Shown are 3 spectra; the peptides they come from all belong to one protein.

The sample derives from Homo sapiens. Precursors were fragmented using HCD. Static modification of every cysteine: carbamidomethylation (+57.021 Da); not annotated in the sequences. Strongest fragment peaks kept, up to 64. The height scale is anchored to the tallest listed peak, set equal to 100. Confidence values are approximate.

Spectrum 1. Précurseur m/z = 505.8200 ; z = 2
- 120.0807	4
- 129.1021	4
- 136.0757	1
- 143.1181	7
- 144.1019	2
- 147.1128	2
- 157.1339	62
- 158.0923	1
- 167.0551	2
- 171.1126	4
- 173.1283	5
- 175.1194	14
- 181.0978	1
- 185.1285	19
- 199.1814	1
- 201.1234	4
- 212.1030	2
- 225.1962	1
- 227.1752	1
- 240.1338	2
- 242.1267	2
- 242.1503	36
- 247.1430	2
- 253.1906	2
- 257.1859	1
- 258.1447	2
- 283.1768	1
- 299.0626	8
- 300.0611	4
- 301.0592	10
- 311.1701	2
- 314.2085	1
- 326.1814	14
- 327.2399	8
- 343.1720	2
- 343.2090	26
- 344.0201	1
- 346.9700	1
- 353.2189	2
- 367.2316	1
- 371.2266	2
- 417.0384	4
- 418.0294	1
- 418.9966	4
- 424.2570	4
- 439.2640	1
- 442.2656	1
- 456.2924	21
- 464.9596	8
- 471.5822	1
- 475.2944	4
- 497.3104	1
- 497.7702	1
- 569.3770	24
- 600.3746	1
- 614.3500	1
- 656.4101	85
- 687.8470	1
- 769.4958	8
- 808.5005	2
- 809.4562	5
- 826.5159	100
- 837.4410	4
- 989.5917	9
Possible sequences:
1. AIGLSIIPAR [very high]
Interpreted peaks:
826.5159,y8+
656.4101,y6+
157.1339,a2+
242.1503,b3+
343.2090,y3+
569.3770,y5+
456.2924,y4+
185.1285,b2+
326.1814,y3-NH3+
175.1194,y1+
769.4958,y7+
143.1181,internal IG-CO
173.1283,internal LS-CO
171.1126,internal IG
424.2570,b5-H2O+
201.1234,internal LS
240.1338,internal GLS-H2O
808.5005,y8-H2O+
258.1447,internal GLS
371.2266,internal IGLS
227.1752,internal II
199.1814,internal II-CO
497.3104,prec-NH3++
442.2656,b5+
439.2640,y4-NH3+
158.0923,y1-NH3+
314.2085,internal LSI

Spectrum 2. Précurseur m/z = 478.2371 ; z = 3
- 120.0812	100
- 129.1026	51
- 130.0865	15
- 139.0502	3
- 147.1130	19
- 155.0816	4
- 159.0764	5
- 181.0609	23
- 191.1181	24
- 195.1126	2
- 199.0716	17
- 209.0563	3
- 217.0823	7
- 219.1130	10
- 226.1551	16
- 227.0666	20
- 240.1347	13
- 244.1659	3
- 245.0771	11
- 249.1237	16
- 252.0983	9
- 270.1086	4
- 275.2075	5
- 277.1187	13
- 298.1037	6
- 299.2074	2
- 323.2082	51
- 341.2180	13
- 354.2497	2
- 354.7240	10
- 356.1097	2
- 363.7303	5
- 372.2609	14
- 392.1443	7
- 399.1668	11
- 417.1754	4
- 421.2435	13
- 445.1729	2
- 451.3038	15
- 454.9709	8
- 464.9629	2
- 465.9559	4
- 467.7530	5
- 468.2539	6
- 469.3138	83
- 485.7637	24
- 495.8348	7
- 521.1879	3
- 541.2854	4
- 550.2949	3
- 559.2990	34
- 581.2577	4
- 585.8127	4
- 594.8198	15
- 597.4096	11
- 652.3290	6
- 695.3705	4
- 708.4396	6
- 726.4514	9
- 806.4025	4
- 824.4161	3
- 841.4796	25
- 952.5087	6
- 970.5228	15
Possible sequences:
1. EDAFEDEKPPKK [very high]
Interpreted peaks:
120.0812,immonium F
469.3138,y4+
323.2082,internal KPP
129.1026,y1-H2O+
559.2990,y9++
841.4796,y7+
191.1181,internal AF-CO
485.7637,y8++
227.0666,b2-H2O+
147.1130,y1+
226.1551,internal KP
249.1237,internal FE-CO
130.0865,y1-NH3+
594.8198,y10++
970.5228,y8+
451.3038,y4-H2O+
372.2609,y3+
421.2435,y7++
277.1187,internal FE
597.4096,y5+
245.0771,b2+
354.7240,y6-H2O++
219.1130,internal AF
726.4514,y6+
392.1443,internal FED
217.0823,a2+
952.5087,y8-H2O+
652.3290,y11++
708.4396,y6-H2O+
298.1037,b3-H2O+
363.7303,y6++
275.2075,y2+
585.8127,y10-H2O++
521.1879,internal FEDE
550.2949,y9-H2O++
445.1729,b4-H2O+
299.2074,y5++
195.1126,internal PP
354.2497,y3-H2O+

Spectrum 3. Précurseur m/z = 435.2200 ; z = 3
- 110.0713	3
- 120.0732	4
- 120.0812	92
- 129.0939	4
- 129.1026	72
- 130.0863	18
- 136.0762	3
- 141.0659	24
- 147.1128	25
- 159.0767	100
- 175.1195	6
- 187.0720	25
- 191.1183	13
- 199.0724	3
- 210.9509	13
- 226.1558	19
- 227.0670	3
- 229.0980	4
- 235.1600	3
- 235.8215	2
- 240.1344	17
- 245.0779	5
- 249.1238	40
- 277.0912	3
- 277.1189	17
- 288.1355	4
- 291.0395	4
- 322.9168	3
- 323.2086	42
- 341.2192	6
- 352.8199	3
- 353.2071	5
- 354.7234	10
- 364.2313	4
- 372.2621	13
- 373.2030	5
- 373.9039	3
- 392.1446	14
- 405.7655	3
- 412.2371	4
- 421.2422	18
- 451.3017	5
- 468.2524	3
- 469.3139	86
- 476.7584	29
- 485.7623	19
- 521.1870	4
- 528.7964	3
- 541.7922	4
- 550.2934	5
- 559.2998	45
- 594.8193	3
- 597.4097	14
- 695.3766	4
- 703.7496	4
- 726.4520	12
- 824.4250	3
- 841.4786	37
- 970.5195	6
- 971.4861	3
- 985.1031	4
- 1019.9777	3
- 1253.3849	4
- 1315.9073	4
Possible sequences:
1. DAFEDEKPPKK [high]
Interpreted peaks:
159.0767,a2+
120.0812,immonium F
469.3139,y4+
129.1026,y1-H2O+
559.2998,y9++
323.2086,internal KPP
249.1238,internal FE-CO
841.4786,y7+
476.7584,y8-H2O++
147.1128,y1+
187.0720,b2+
485.7623,y8++
226.1558,internal KP
130.0863,y1-NH3+
421.2422,y7++
277.1189,internal FE
597.4097,y5+
392.1446,internal FED
372.2621,y3+
726.4520,y6+
354.7234,y6-H2O++
970.5195,y8+
451.3017,y4-H2O+
245.0779,internal ED
373.2030,y9+++
550.2934,y9-H2O++
521.1870,internal FEDE
412.2371,y7-H2O++
227.0670,internal ED-H2O
235.1600,y4++
594.8193,y10++

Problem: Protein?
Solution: DNA repair protein complementing XP-C cells (XPC, Q01831).

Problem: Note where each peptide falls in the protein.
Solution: EDAFEDEKPPKK (34-45), DAFEDEKPPKK (35-45), AIGLSIIPAR (231-240).

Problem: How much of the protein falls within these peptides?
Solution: They cover 22 of 940 residues (2%).